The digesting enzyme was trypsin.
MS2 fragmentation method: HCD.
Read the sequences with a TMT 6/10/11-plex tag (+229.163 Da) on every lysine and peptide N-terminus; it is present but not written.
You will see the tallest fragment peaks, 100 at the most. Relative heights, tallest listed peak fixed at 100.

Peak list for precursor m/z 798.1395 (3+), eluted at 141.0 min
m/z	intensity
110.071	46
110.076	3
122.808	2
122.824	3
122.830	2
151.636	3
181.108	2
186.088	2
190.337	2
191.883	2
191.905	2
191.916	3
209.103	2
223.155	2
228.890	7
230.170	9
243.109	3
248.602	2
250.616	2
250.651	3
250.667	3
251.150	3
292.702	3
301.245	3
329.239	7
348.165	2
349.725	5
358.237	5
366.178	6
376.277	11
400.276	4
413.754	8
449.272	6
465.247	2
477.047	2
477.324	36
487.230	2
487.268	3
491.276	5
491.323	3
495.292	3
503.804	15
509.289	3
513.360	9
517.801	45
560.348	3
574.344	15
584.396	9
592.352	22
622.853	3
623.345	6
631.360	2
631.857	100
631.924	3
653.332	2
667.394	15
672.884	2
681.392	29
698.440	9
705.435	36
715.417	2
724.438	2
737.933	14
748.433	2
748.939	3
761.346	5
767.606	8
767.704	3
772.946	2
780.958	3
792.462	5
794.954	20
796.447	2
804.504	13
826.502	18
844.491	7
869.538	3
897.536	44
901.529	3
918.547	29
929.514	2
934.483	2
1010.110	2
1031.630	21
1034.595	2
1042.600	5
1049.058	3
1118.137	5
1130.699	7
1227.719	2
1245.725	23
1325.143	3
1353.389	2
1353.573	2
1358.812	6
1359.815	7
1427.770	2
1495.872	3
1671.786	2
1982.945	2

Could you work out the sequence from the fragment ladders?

The precursor at m/z 798.1395 with charge 3+ has a neutral mass of 2391.397 Da.

y ladder, read from the C-terminal end, beginning with water plus a proton (19.018):
y1 376.277: +357.259 = K(+229.16)
y2 477.324: +101.047 = T
y3 592.352: +115.028 = D
y4 705.435: +113.083 = L/I
y5 804.504: +99.069 = V
y6 918.547: +114.043 = N
y7 1031.630: +113.083 = L/I
y8 1130.699: +99.069 = V
y9 1245.725: +115.026 = D
y10 1358.812: +113.087 = L/I
y11 1495.872: +137.060 = H
Delta mass, final y ion to intact peptide (MH+): 896.53 = a gap, not read here

b-ion ladder, read starting at the N-terminus, from a single proton (1.007):
b1 329.239: +328.232 = V with the terminal +229.16
b2 400.276: +71.037 = A
b3 513.360: +113.084 = L/I
b4 584.396: +71.036 = A
b5 698.440: +114.044 = N
b6 826.502: +128.062 = Q
b7 897.536: +71.034 = A
b8 1034.595: +137.059 = H

The matching peptide is VALANQAHLDVLNVLDTK; 2391.389 Da is its calculated mass. Telling L from I takes more than these masses.

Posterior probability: 0.99
Fragment assignments:
ion	m/z
y1	376.277
y2	477.324
y3	592.352
y4	705.435
y5	804.504
y6	918.547
y7	1031.630
y8	1130.699
y9	1245.725
y10	1358.812
y11	1495.872
y11^2+	748.433
b1	329.239
b2	400.276
b3	513.360
b4	584.396
b5	698.440
b6	826.502
b7	897.536
b8	1034.595
b8^2+	517.801
b9^2+	574.344
b10^2+	631.857
b11^2+	681.392
b12^2+	737.933
b13^2+	794.954
b14^2+	844.491
y6-NH3	901.529
y9-H2O	1227.719
b8-NH3^2+	509.289
b10-H2O^2+	622.853
b10-NH3^2+	623.345
b11-NH3^2+	672.884
a1	301.245
a7	869.538
precursor-NH3^3+	792.462
int AH-CO	181.108
int AN	186.088
int AH	209.103
int HL-CO	223.155
int NQ	243.109
int HL	251.150
int HLD	366.178
int HLDV	465.247
immonium H	110.071
whole tag	230.170
y11^2+ 13C	748.939
y10 13C	1359.815